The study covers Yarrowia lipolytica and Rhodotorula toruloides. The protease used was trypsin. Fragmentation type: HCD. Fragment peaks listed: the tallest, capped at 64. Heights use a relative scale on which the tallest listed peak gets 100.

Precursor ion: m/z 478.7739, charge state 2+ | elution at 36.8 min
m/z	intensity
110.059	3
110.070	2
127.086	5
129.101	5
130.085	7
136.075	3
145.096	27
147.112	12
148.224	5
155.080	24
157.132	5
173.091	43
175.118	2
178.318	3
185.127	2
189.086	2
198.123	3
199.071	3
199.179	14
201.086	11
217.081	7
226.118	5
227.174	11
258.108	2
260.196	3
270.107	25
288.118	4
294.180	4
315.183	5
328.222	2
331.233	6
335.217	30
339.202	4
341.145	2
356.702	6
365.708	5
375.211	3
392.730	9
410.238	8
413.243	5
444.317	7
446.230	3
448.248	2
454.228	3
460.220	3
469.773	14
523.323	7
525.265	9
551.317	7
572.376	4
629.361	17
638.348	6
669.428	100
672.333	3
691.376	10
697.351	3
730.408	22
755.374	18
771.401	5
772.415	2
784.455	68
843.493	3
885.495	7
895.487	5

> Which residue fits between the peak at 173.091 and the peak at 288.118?
The match is aspartate (D): gap 115.027, residue mass 115.027.

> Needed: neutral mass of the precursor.
955.533 Da [(m/z − 1.00728) × 2].

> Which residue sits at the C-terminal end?
The residue is lysine (K).

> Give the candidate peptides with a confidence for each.
ATDPQLAIK (99%)

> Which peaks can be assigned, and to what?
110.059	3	unknown
110.070	2	unknown
127.086	5	unknown
129.101	5	y1-H2O
130.085	7	y1-NH3
136.075	3	unknown
145.096	27	a2
147.112	12	y1
148.224	5	unknown
155.080	24	b2-H2O
157.132	5	int. LA-CO
173.091	43	b2
175.118	2	unknown
178.318	3	unknown
185.127	2	int. LA
189.086	2	int. TD-CO
198.123	3	int. PQ-CO
199.071	3	int. TD-H2O
199.179	14	unknown
201.086	11	unknown
217.081	7	int. TD
226.118	5	int. PQ
227.174	11	unknown
258.108	2	unknown
260.196	3	y2
270.107	25	b3-H2O
288.118	4	b3
294.180	4	unknown
315.183	5	unknown
328.222	2	unknown
331.233	6	y3
335.217	30	y6(2+)
339.202	4	int. PQL
341.145	2	int. DPQ
356.702	6	unknown
365.708	5	unknown
375.211	3	unknown
392.730	9	y7(2+)
410.238	8	int. PQLA
413.243	5	unknown
444.317	7	y4
446.230	3	unknown
448.248	2	unknown
454.228	3	int. DPQL
460.220	3	unknown
469.773	14	unknown
523.323	7	int. PQLAI
525.265	9	unknown
551.317	7	unknown
572.376	4	y5
629.361	17	unknown
638.348	6	unknown
669.428	100	y6
672.333	3	unknown
691.376	10	unknown
697.351	3	b7
730.408	22	unknown
755.374	18	unknown
771.401	5	unknown
772.415	2	unknown
784.455	68	y7
843.493	3	unknown
885.495	7	y8
895.487	5	unknown

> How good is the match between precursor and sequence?
The m/z should be 478.7742 in theory, so the error is -0.6 ppm.

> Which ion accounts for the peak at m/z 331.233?
Ion y3 is the peak at m/z 331.233: the last 3 residues (AIK), charge 1+.

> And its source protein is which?
BY PROTMAP: gi|647402613|emb|CDR48846.1| RHTO0S20e02652g1_1 [Rhodosporidium toruloides] (FGENESH: predicted gene_15.110, A0A0K3CPR0, Rhodotorula toruloides), residues 215 to 223.

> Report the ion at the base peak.
m/z 669.428 = y6; the last 6 residues (PQLAIK), charge 1+.